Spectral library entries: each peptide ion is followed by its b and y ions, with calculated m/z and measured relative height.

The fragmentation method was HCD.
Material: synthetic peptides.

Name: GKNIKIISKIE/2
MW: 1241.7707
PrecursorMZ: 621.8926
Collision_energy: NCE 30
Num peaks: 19
148.060 270 y1
186.124 360 b2
261.145 280 y2
300.167 90 b3
389.239 70 y3
413.251 150 b4
476.271 130 y4
491.824 549 b9²⁺
529.334 120 y9²⁺
541.346 80 b5
548.366 999 b10²⁺
589.356 110 y5
654.430 130 b6
702.440 130 y6
767.514 190 b7
830.535 190 y7
854.546 130 b8
982.641 220 b9
1057.662 100 y9

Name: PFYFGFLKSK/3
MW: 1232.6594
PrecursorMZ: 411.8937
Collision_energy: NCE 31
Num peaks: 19
147.113 126 y1
234.145 609 y2
238.166 138 y4²⁺
245.128 655 b2
311.700 161 y5²⁺
340.211 92 y6²⁺
362.240 689 y3
408.192 471 b3
413.745 218 y7²⁺
475.324 678 y4
495.276 241 y8²⁺
555.260 103 b4
568.811 161 y9²⁺
612.282 241 b5
622.392 253 y5
679.414 999 y6
759.350 92 b6
826.482 964 y7
989.545 161 y8

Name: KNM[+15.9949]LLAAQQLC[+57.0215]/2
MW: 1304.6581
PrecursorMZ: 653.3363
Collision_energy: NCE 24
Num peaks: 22
179.048 999 y1
243.145 10 b2
292.133 679 y2
344.197 10 b6²⁺
379.715 70 b7²⁺
390.181 40 b3
420.191 210 y3
443.744 120 b8²⁺
503.265 120 b4
507.774 539 b9²⁺
548.250 150 y4
564.316 360 b10²⁺
616.349 450 b5
619.287 190 y5
687.386 380 b6
690.324 210 y6
758.423 260 b7
803.408 60 y7
886.482 230 b8
916.492 20 y8
1014.540 430 b9
1127.624 340 b10

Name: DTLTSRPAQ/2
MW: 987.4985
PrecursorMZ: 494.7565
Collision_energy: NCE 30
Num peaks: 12
147.076 80 y1
217.082 240 b2
315.166 120 y3
330.166 30 b3
386.719 40 y7²⁺
431.214 40 b4
471.267 70 y4
558.299 490 y5
659.347 999 y6
674.347 70 b6
772.431 410 y7
842.437 30 b8

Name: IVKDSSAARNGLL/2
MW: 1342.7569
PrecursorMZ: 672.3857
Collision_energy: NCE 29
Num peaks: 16
132.102 120 y1
213.160 120 b2
341.255 20 b3
456.282 110 b4
543.314 30 b5
550.296 60 b11²⁺
566.309 999 y11²⁺
572.352 40 y5
606.838 190 b12²⁺
615.844 240 y12²⁺
643.389 70 y6
714.426 70 y7
801.458 110 y8
888.490 250 y9
1003.517 480 y10
1131.612 250 y11

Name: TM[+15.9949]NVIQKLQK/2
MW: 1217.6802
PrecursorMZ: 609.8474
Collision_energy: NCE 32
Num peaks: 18
147.113 360 y1
249.090 559 b2
275.171 160 y2
363.133 390 b3
388.255 220 y3
462.202 430 b4
485.806 150 y8²⁺
516.350 250 y4
559.324 180 y9²⁺
575.286 70 b5
644.409 320 y5
703.344 90 b6
757.493 999 y6
831.439 30 b7
856.561 290 y7
944.523 130 b8
970.604 819 y8
1072.582 70 b9

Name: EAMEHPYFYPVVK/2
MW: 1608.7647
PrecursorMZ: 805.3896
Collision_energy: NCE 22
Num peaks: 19
147.113 190 y1
201.087 40 b2
246.181 210 y2
442.302 240 y4
461.170 60 b4
575.308 310 y9²⁺
598.229 719 b5
605.366 90 y5
633.268 120 b10²⁺
639.830 80 y10²⁺
682.803 110 b11²⁺
705.350 100 y11²⁺
732.337 390 b12²⁺
740.868 160 y12²⁺
1012.550 999 y8
1149.609 200 y9
1168.477 310 b9
1364.598 300 b11
1463.666 200 b12

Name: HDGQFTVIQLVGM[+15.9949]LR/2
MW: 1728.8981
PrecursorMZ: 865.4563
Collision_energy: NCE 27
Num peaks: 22
175.119 80 y1
253.093 999 b2
310.115 160 b3
438.173 470 b4
492.260 370 y4
585.242 410 b5
591.328 170 y5
686.289 90 b6
704.412 160 y6
785.358 380 b7
832.471 509 y7
898.442 300 b8
945.555 609 y8
1026.500 170 b9
1044.623 230 y9
1139.584 130 b10
1145.671 519 y10
1238.653 190 b11
1292.740 460 y11
1420.798 90 y12
1477.820 500 y13
1592.846 220 y14

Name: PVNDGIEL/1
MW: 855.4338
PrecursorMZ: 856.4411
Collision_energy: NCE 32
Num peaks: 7
197.128 589 b2
261.145 70 y2
311.171 879 b3
426.198 999 b4
483.220 869 b5
596.304 430 b6
725.346 210 b7

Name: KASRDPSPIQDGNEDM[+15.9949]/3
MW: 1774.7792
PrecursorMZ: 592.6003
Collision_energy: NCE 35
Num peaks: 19
166.053 999 y1
200.139 20 b2
279.653 30 b5²⁺
281.080 270 y2
328.180 20 b6²⁺
371.696 80 b7²⁺
420.222 140 b8²⁺
443.272 20 b4
476.764 160 b9²⁺
540.793 130 b10²⁺
558.299 170 b5
598.307 120 b11²⁺
626.818 60 b12²⁺
683.839 100 b13²⁺
742.384 60 b7
748.360 60 b14²⁺
805.874 80 b15²⁺
952.521 70 b9
1080.580 20 b10

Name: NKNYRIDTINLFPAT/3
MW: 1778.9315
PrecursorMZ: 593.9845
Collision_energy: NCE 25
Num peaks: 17
120.066 130 y1
191.103 30 y2
243.145 20 b2
288.155 999 y3
435.224 40 y4
452.735 10 b7²⁺
503.259 10 b8²⁺
559.801 40 b9²⁺
616.823 390 b10²⁺
673.365 879 b11²⁺
676.353 20 b5
746.899 799 b12²⁺
795.425 20 b13²⁺
830.944 50 b14²⁺
1118.595 10 b9
1232.638 10 b10
1345.722 20 b11

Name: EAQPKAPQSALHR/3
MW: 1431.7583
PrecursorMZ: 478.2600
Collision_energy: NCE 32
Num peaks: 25
156.593 40 y2²⁺
175.119 300 y1
201.087 80 b2
213.135 60 y3²⁺
248.653 50 y4²⁺
292.169 70 y5²⁺
312.178 240 y2
329.146 70 b3
356.198 20 y6²⁺
361.695 10 b7²⁺
404.725 300 y7²⁺
425.262 410 y3
440.243 190 y8²⁺
496.299 340 y4
504.291 160 y9²⁺
552.817 809 y10²⁺
583.331 999 y5
625.330 60 b6
652.365 30 y12²⁺
711.390 120 y6
722.383 30 b7
808.442 719 y7
879.480 380 y8
1007.574 50 y9
1104.627 10 y10

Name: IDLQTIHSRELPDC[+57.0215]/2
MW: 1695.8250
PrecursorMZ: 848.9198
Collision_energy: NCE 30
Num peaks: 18
179.048 391 y1
229.118 135 b2
294.075 122 y2
342.202 81 b3
391.128 999 y3
571.309 95 b5
597.317 122 b10²⁺
653.859 162 b11²⁺
678.322 122 y11²⁺
734.864 257 y12²⁺
759.899 270 b13²⁺
789.356 122 y6
876.388 310 y7
1013.447 567 y8
1126.531 189 y9
1193.627 108 b10
1227.579 391 y10
1306.711 459 b11